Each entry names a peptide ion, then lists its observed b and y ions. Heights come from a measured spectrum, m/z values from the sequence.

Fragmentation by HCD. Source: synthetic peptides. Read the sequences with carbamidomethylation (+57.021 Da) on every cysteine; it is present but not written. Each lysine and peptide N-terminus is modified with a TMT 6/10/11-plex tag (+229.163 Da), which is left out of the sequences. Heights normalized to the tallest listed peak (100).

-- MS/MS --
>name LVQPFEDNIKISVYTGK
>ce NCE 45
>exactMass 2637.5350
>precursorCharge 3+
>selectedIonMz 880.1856
343.254 / 100 "b1+"; 376.276 / 17 "y1+"; 433.297 / 20 "y2+"; 442.323 / 60 "b2+"; 534.345 / 21 "y3+";
570.381 / 50 "b3+"; 667.434 / 2 "b4+"; 677.429 / 3 "y8++"; 697.408 / 19 "y4+"; 790.992 / 2 "y10++";
796.477 / 8 "y5+"; 814.502 / 4 "b5+"; 821.982 / 4 "b10++"; 878.524 / 1 "b11++"; 883.509 / 18 "y6+";
943.545 / 4 "b6+"; 986.561 / 1 "y13++"; 996.593 / 9 "y7+"; 1035.088 / 1 "y14++"; 1058.572 / 8 "b7+";
1172.615 / 7 "b8+"; 1285.699 / 3 "b9+"; 1353.851 / 2 "y8+"

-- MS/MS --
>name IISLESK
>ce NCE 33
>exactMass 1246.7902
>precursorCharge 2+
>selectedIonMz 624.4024
343.254 / 100 "b1+"; 376.276 / 15 "y1+"; 456.338 / 51 "b2+"; 463.308 / 44 "y2+"; 543.370 / 25 "b3+";
592.350 / 29 "y3+"; 656.454 / 15 "b4+"; 705.434 / 16 "y4+"; 785.497 / 23 "b5+"; 792.466 / 57 "y5+";
872.529 / 5 "b6+"; 905.551 / 63 "y6+"

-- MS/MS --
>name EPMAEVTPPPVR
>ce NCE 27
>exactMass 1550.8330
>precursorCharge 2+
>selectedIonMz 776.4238
175.119 / 18 "y1+"; 359.213 / 100 "b1+"; 456.266 / 3 "b2+"; 565.346 / 21 "y5+"; 587.306 / 6 "b3+";
597.321 / 8 "y11++"; 658.343 / 6 "b4+"; 666.393 / 8 "y6+"; 765.462 / 17 "y7+"; 787.386 / 15 "b5+";
886.454 / 9 "b6+"; 894.504 / 5 "y8+"; 965.541 / 5 "y9+"; 987.502 / 22 "b7+"; 1193.635 / 53 "y11+"

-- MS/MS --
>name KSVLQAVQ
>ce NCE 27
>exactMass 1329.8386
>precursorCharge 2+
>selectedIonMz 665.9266
147.076 / 11 "y1+"; 246.145 / 6 "y2+"; 317.182 / 2 "y3+"; 443.810 / 4 "b4++"; 445.241 / 1 "y4+";
507.839 / 18 "b5++"; 543.358 / 57 "b6++"; 587.428 / 1 "b1+"; 592.892 / 100 "b7++"; 773.529 / 2 "b3+";
886.613 / 2 "b4+"; 1014.671 / 2 "b5+"; 1085.708 / 3 "b6+"; 1184.777 / 3 "b7+"

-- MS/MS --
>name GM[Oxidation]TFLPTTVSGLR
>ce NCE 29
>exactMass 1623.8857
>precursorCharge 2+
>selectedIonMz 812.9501
175.119 / 33 "y1+"; 795.427 / 67 "b5+"; 830.473 / 100 "y8+"; 1090.625 / 33 "y10+"